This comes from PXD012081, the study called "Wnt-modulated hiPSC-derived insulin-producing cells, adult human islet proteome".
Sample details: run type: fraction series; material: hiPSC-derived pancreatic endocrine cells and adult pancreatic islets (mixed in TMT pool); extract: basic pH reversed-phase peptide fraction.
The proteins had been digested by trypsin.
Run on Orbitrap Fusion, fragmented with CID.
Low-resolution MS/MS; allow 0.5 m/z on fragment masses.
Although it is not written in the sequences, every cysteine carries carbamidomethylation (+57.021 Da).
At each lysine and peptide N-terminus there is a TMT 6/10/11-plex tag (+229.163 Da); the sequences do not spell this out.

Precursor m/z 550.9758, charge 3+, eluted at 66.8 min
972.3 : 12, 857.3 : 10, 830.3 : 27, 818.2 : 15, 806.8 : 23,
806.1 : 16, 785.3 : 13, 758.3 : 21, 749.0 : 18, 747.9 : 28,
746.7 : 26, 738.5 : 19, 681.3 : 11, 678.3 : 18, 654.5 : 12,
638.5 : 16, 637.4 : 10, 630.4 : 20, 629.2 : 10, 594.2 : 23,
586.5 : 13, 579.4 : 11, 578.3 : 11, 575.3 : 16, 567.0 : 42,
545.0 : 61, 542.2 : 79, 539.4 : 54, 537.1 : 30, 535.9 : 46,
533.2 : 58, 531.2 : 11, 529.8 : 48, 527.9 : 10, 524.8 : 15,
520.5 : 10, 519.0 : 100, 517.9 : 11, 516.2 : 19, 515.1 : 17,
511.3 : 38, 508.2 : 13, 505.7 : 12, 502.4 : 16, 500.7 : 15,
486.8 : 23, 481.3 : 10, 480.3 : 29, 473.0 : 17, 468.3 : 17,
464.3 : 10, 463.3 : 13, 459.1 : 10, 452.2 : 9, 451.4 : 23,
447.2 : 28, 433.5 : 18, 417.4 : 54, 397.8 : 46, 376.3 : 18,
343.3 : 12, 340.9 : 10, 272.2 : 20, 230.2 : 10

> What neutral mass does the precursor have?
M = (m/z − 1.00728) × 3 = 1649.906 Da.

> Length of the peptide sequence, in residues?
12 amino acid residues.

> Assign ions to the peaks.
[(545.0, "prec-H2O(3+)"), (539.4, "a3"), (397.8, "b5(2+)"), (567.0, "b3"), (511.3, "b7(2+)"), (447.2, "b6(2+)"), (758.3, "y6"), (630.4, "y5"), (575.3, "b8(2+)"), (681.3, "b10(2+)"), (857.3, "y7"), (340.9, "b4(2+)")]

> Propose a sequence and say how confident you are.
EAHLNVQQIVDR (confidence 99%)

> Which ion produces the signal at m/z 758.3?
That peak, m/z 758.3, is y6: the last 6 residues (QQIVDR), charge 1+.

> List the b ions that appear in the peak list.
b3, b4, b5, b6, b7, b8 and b10.